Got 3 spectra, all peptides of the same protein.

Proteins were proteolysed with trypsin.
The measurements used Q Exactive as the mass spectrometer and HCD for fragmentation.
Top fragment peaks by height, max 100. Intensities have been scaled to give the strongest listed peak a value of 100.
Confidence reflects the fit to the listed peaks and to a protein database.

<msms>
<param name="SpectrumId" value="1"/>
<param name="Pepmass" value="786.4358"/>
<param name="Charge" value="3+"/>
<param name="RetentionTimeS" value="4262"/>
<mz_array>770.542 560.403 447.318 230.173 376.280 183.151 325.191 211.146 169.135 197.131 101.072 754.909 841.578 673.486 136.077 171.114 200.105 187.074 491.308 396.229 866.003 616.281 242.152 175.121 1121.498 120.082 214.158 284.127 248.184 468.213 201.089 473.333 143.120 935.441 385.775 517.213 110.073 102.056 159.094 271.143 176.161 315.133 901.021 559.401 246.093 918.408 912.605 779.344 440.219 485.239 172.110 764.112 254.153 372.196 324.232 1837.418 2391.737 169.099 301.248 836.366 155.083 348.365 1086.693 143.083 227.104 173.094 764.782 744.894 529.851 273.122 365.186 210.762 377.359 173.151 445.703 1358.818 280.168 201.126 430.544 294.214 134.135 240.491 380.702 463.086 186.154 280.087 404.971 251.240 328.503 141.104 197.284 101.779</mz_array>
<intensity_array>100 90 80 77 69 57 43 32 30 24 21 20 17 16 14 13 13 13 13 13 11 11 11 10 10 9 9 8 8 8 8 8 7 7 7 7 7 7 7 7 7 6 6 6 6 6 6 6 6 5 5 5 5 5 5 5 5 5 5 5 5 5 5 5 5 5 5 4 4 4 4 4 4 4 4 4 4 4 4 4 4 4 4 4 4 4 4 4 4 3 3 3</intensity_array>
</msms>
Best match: VAAENMYGVGEPVQAAPIIAK(tmt), confident, 99%
Peak assignments:
immonium Q: 101.07
immonium E: 102.06
immonium Y: 136.08
internal AP-CO: 141.10
internal AA: 143.08
a(2): 143.12
internal AP: 169.10
internal PV-CO: 169.14
b(2): 171.11
internal QA-CO: 172.11
internal AE-CO: 173.09
internal PI-CO: 183.15
internal GE: 187.07
internal PV: 197.13
internal QA: 200.11
internal AE: 201.09
internal PI: 211.15
a(3): 214.16
internal EP: 227.10
whole tag: 230.17
b(3): 242.15
internal NM: 246.09
internal QAA: 271.14
internal GEP: 284.13
internal AEN: 315.13
internal PII: 324.23
internal PVQ: 325.19
y(1): 376.28
y(5)^2+: 385.78
internal PVQA: 396.23
y(2): 447.32
b(5)-NH3: 468.21
b(5): 485.24
y(3): 560.40
b(6): 616.28
y(4): 673.49
y(5): 770.54
b(7): 779.34
b(8): 836.37
y(6): 841.58
y(7): 912.61
b(9)-NH3: 918.41
b(9): 935.44
b(11): 1121.50

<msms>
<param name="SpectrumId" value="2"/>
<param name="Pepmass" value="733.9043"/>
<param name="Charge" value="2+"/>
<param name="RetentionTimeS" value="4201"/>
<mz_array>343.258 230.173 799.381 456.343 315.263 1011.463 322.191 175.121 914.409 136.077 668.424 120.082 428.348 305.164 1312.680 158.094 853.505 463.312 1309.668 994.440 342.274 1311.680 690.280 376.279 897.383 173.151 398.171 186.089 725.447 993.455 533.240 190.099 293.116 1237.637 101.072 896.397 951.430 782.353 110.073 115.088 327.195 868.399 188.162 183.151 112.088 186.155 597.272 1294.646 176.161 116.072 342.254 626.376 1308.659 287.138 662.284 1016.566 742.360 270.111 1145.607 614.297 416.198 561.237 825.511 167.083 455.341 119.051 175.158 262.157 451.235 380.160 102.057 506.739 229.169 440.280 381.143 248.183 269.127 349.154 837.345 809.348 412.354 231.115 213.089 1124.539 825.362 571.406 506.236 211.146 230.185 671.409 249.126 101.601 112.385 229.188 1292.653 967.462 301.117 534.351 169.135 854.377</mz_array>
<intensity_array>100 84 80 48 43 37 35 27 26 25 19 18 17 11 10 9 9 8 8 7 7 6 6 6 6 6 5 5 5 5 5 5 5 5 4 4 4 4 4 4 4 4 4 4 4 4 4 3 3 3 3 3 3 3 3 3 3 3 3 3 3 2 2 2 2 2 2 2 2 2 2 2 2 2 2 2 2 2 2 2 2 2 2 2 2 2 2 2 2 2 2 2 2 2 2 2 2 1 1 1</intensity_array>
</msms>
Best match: (tmt)-LIPN(deam)GQYEFR, confident, 99%
Peak assignments:
immonium Q: 101.07
immonium E: 102.06
immonium R-NH3: 112.09
immonium F: 120.08
immonium Y: 136.08
y(1)-NH3: 158.09
y(1): 175.12
internal IP-CO: 183.15
internal GQ: 186.09
internal IP: 211.15
internal PN(deam): 213.09
whole tag: 230.17
internal PN(deam)G: 270.11
internal YE: 293.12
internal N(deam)GQ: 301.12
y(2)-NH3: 305.16
a(1): 315.26
y(2): 322.19
b(1): 343.26
internal GQY: 349.15
internal PN(deam)GQ: 398.17
a(2): 428.35
y(3): 451.24
b(2): 456.34
y(8)^2+: 506.24
y(8)^2+ isotope: 506.74
internal PN(deam)GQY: 561.24
y(4)-NH3: 597.27
y(4): 614.30
b(4): 668.42
internal PN(deam)GQYE: 690.28
b(5): 725.45
y(5): 742.36
y(6)-NH3: 782.35
y(6): 799.38
a(6): 825.51
b(6): 853.51
y(7)-H2O: 896.40
y(7)-NH3: 897.38
y(7): 914.41
y(8)-H2O: 993.46
y(8)-NH3: 994.44
y(8): 1011.46
b(7): 1016.57
y(9): 1124.54
b(8): 1145.61

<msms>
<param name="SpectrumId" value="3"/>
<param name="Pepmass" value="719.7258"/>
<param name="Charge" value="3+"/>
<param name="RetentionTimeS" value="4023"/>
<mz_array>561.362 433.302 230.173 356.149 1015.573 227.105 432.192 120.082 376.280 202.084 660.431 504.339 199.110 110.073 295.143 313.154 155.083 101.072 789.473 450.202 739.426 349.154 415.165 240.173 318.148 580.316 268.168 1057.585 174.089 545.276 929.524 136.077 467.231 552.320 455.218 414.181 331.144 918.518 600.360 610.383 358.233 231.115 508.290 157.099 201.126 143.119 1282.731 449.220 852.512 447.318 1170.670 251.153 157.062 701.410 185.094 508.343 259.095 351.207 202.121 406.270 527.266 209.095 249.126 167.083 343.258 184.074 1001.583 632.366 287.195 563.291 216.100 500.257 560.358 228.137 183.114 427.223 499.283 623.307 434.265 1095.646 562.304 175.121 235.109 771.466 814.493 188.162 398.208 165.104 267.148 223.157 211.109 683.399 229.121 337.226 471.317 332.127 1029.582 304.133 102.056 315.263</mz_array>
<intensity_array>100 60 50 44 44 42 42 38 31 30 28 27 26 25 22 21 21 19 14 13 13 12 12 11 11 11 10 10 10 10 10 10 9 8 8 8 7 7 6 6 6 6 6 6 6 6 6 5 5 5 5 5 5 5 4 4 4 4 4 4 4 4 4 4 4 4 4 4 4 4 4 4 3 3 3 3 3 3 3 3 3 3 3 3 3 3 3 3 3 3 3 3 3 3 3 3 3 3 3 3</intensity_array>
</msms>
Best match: NSFTIPSQPGIPEEVGAGK(tmt), confident, 99%
Peak assignments:
immonium Q: 101.07
immonium E: 102.06
immonium F: 120.08
internal PG: 155.08
internal VG: 157.10
internal PS-H2O: 167.08
a(2): 174.09
b(2)-H2O: 184.07
internal PS: 185.09
internal PE-CO: 199.11
internal EV-CO: 201.13
b(2): 202.08
internal PE-H2O: 209.10
internal EV-H2O: 211.11
internal SQ: 216.10
internal PE: 227.11
internal VGA: 228.14
internal EV: 229.12
whole tag: 230.17
internal FT-H2O: 231.12
internal SF: 235.11
internal FT: 249.13
internal EE: 259.10
internal PGI: 268.17
internal PSQ-H2O: 295.14
internal PSQ: 313.15
b(3)-H2O: 331.14
b(3)-NH3: 332.13
b(3): 349.15
internal PEE: 356.15
y(1): 376.28
b(4)-H2O: 432.19
y(2): 433.30
b(4): 450.20
internal PEEV: 455.22
internal PSQPG: 467.23
y(8)-H2O^2+: 499.28
y(3): 504.34
y(8)^2+: 508.29
b(5)-H2O: 545.28
y(4): 561.36
b(5): 563.29
internal PSQPGI: 580.32
internal PGIPEE: 623.31
y(5): 660.43
y(6)-H2O: 771.47
y(6): 789.47
y(7): 918.52
y(8): 1015.57
y(11): 1282.73

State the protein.
Titin (Ttn, A2ASS6, Mus musculus).